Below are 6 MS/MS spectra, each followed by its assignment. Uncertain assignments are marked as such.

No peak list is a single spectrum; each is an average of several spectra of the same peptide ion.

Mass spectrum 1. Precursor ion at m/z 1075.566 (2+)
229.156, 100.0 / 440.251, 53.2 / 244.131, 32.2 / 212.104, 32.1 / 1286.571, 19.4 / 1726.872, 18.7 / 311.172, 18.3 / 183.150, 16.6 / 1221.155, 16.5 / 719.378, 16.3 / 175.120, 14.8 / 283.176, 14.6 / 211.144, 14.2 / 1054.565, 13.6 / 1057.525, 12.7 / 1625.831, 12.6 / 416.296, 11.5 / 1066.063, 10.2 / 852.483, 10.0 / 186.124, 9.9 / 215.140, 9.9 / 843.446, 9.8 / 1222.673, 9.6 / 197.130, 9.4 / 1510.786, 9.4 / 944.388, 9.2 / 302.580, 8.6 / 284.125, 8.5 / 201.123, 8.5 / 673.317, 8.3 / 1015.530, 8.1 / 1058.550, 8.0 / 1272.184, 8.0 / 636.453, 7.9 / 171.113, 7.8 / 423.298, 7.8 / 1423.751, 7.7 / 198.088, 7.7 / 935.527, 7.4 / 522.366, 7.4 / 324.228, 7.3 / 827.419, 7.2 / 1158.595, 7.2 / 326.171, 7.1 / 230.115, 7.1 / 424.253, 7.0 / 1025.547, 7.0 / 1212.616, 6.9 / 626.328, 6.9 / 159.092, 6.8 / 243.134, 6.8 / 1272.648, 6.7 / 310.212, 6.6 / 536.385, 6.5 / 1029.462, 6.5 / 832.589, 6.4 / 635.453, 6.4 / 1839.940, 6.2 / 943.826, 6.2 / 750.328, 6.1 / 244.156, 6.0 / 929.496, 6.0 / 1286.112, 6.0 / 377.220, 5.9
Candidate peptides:
1. (carb)-GPILTDSGGFQVFSLGDIRK	0.90
Modified residues: carbamylation on the N-terminus; Elemental formula: C96H152N26O30; Matched intensity: 17%; Bond coverage: 9 of 19
Assignments:
- 198.088: b2
- 283.176: a3
- 311.172: b3
- 416.296: y3
- 424.253: b4
- 935.527: y8
- 1025.547: y19 2+
- 1423.751: y13
- 1510.786: y14
- 1625.831: y15
- 1726.872: y16
- 1839.940: y17

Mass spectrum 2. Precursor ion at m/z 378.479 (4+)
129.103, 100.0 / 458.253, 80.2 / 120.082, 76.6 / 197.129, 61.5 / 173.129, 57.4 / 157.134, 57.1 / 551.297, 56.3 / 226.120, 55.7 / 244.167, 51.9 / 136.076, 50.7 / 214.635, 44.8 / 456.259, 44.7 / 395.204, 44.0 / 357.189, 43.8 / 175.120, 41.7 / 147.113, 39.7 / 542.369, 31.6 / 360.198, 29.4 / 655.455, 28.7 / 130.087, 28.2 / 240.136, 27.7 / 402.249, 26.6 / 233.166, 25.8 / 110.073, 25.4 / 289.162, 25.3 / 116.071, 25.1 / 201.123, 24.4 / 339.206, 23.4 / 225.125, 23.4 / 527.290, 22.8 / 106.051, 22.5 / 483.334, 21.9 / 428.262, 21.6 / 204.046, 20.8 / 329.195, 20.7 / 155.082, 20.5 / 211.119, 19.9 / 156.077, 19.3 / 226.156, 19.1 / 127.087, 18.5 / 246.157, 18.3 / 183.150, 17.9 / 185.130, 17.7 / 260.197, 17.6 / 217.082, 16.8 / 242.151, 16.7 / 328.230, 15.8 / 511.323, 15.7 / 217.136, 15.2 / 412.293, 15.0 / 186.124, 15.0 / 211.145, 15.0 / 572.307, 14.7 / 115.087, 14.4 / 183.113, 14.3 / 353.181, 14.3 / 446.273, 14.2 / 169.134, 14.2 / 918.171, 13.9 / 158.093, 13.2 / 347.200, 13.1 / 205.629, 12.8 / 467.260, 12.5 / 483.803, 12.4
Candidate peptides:
1. AREVAETVLGKLPK	0.99
Modified residues: none; Elemental formula: C67H119N19O20; Matched intensity: 27%; Bond coverage: 7 of 13
Assignments:
- 129.103: y1-H2O
- 130.087: y1-NH3
- 147.113: y1
- 211.119: b2-NH3
- 226.156: y2-H2O
- 244.167: y2
- 328.230: y6 2+
- 329.195: a3
- 357.189: b3
- 428.262: a4
- 456.259: b4
- 483.803: y9-H2O 2+
- 527.290: b5
- 542.369: y5
- 655.455: y6

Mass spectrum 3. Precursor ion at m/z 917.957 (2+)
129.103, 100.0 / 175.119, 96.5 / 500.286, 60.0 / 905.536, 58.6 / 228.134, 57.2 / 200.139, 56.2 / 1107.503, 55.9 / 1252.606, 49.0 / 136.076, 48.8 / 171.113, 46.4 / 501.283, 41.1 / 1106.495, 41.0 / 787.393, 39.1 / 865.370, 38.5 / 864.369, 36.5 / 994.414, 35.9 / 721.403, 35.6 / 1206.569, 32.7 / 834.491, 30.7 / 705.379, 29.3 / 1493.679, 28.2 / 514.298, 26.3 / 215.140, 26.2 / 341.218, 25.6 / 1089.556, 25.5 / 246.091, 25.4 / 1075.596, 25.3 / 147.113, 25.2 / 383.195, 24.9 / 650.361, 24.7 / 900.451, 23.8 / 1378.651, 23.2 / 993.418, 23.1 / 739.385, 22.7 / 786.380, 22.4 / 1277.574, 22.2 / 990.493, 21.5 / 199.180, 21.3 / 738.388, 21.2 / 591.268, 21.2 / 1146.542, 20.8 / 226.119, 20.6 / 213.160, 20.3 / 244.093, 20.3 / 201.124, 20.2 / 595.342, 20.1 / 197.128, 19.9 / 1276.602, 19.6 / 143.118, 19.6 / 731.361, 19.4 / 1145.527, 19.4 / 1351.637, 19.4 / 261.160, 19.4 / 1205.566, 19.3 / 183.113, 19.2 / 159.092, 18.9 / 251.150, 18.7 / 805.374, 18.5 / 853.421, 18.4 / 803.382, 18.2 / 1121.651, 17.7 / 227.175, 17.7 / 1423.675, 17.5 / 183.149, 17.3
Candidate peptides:
1. GLLQAVDDF(deam)TAEAQLDK	0.60
Assignments:
- 129.103: y1-H2O
- 143.118: a2
- 147.113: y1
- 171.113: b2
- 1423.675: y13

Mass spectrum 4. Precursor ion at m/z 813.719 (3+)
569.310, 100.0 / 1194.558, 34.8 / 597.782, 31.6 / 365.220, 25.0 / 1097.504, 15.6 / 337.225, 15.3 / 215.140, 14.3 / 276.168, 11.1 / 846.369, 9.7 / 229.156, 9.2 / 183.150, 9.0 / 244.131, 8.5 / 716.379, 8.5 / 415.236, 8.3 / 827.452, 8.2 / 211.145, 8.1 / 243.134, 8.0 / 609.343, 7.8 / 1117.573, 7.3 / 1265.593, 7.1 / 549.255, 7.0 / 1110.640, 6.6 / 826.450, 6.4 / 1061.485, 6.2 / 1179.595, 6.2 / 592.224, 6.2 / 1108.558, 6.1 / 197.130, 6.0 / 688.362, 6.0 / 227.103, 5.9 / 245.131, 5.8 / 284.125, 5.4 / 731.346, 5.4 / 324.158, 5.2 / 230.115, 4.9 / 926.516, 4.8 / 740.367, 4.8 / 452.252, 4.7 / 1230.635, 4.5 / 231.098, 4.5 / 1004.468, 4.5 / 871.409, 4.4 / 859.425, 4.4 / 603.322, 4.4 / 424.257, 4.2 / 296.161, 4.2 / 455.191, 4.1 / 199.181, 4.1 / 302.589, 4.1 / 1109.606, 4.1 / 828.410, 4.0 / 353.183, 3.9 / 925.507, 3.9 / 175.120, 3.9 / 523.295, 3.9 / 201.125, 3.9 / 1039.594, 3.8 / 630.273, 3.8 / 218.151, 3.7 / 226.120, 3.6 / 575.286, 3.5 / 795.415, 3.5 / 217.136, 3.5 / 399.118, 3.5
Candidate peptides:
1. ELAGVAGC(cys)AVAIAPPEMYIDMAK	0.90
Modified residues: cysteinylation on C8; Elemental formula: C105H171N25O33S4; Matched intensity: 30%; Bond coverage: 8 of 22
Assignments:
- 201.125: y2-NH3
- 215.140: a2
- 218.151: y2
- 243.134: b2
- 296.161: b3-H2O
- 324.158: int PPE
- 353.183: b4-H2O
- 452.252: b5-H2O
- 455.191: int PPEM
- 549.255: y9 2+
- 597.782: y10 2+
- 731.346: int PPEMYI
- 740.367: y6
- 871.409: y7
- 1061.485: b11
- 1097.504: y9
- 1194.558: y10
- 1265.593: y11

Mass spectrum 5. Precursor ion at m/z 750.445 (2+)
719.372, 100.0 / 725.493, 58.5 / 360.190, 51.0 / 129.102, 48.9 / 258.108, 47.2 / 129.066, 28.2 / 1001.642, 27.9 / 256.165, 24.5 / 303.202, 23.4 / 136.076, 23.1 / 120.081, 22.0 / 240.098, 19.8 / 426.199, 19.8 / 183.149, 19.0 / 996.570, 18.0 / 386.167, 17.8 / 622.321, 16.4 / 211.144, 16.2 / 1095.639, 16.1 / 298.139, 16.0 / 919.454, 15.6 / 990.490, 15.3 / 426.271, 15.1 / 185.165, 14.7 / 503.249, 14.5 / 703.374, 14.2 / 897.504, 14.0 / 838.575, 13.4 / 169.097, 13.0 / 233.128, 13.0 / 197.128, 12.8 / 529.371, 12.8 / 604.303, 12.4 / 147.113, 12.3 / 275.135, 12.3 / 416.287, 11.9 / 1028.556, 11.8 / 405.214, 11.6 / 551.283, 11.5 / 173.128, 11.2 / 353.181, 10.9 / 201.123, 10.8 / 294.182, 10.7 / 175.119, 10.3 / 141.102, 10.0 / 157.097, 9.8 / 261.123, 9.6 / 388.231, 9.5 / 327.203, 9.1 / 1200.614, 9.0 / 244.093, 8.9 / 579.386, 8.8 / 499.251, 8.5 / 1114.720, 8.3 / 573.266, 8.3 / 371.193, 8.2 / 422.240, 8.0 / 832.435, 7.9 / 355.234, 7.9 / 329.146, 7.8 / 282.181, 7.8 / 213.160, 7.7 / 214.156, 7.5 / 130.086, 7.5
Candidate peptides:
1. GAEQIYIPVLIK(fo)K	0.99
Modified residues: formylation on K12; Elemental formula: C71H118N16O19; Matched intensity: 38%; Bond coverage: 10 of 12
Assignments:
- 129.066: b2
- 129.102: y1-H2O
- 130.086: y1-NH3
- 136.076: Imm-Y
- 147.113: y1
- 240.098: b3-H2O
- 258.108: b3
- 303.202: y2
- 329.146: int AEQ
- 353.181: int EQI-H2O
- 371.193: int EQI
- 386.167: b4
- 405.214: int QIY
- 416.287: y3
- 499.251: b5
- 529.371: y4
- 579.386: int PVLIK(fo)
- 725.493: y6
- 838.575: y7
- 1001.642: y8
- 1114.720: y9

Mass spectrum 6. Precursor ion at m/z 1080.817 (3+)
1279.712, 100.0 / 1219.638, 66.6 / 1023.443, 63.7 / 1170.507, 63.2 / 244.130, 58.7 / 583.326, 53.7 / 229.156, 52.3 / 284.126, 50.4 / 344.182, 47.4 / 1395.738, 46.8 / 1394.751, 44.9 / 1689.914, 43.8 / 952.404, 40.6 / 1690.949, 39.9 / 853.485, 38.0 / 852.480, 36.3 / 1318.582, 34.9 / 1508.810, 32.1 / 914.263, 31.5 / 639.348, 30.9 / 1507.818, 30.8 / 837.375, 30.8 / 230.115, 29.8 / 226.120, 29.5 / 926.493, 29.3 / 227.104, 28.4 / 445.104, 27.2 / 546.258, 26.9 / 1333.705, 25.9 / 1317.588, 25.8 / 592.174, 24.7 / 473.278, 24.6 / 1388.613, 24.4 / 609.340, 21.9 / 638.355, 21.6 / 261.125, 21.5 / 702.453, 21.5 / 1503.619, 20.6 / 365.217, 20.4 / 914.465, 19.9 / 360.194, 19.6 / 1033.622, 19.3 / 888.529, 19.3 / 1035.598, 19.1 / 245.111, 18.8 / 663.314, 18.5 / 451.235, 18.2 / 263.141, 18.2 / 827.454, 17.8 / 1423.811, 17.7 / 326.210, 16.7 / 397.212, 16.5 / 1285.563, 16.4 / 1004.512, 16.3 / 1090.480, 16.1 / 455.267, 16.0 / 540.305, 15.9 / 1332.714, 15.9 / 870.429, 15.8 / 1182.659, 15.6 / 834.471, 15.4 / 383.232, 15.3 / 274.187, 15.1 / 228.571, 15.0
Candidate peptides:
1. GEDITLFSPSDVPGLYD(mmts)AFFADQEEFER	0.90
Modified residues: methylthio (MMTS) blocking on D17; Elemental formula: C146H206N32O50S; Matched intensity: 18%; Bond coverage: 7 of 27
Assignments:
- 226.120: y3 2+
- 451.235: y3
- 837.375: y6
- 952.404: y7
- 1023.443: y8
- 1170.507: y9
- 1317.588: y10
- 1318.582: y10 M+1
- 1388.613: y11

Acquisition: In terms of species, the sample is from Escherichia coli. Peptides were fragmented with HCD.